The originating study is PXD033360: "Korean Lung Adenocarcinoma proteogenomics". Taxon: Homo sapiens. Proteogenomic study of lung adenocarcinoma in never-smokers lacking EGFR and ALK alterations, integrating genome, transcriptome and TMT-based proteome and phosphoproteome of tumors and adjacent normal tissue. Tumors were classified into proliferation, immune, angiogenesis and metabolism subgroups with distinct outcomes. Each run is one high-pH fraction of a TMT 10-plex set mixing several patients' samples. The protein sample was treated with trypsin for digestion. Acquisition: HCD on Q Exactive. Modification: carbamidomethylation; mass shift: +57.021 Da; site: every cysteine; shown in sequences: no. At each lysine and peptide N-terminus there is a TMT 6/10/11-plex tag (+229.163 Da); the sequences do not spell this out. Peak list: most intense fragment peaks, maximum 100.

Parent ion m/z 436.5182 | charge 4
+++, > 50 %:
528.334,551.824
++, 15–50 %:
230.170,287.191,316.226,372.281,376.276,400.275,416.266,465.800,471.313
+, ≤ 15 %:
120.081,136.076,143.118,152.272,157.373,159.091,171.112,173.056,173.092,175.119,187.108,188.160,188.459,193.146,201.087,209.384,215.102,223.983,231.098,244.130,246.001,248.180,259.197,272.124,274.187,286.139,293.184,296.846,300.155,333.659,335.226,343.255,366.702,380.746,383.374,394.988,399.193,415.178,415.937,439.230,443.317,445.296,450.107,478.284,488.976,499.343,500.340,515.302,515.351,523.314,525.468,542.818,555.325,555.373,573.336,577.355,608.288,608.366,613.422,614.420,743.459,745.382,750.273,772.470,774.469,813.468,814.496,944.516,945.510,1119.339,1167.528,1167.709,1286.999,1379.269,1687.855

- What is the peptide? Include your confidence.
  GLAGLGDVAEVRK
Estimated confidence: firm

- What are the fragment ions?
  376.276 is y1; 316.226 is y3++; 380.746 is y4++; 416.266 is y5++; 465.800 is y6++; 523.314 is y7++; 551.824 is y8++; 608.366 is y9++; 287.191 is b1; 400.275 is b2; 471.313 is b3; 528.334 is b4; 813.468 is b7; 515.351 is y2-NH3; 614.420 is y3-NH3; 743.459 is y4-NH3; 814.496 is y5-NH3; 542.818 is y8-H2O++; 259.197 is a1; 372.281 is a2; 443.317 is a3; 500.340 is a4; 143.118 is internal GL-CO; 171.112 is internal GL; 173.056 is internal GD; 173.092 is internal AE-CO; 187.108 is internal DV-CO; 201.087 is internal AE; 215.102 is internal DV; 272.124 is internal GDV; 286.139 is internal LGD; 300.155 is internal VAE; 230.170 is whole tag

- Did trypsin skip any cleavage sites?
  1, after R12.

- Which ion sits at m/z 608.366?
  At m/z 608.366 the ion is y9++, which denotes the last 9 residues (LGDVAEVRK), charge 2+.

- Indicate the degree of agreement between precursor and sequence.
  The error is -1.1 ppm, given a calculated m/z of 436.5187.

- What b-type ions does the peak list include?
  b1, b2, b3, b4 and b7.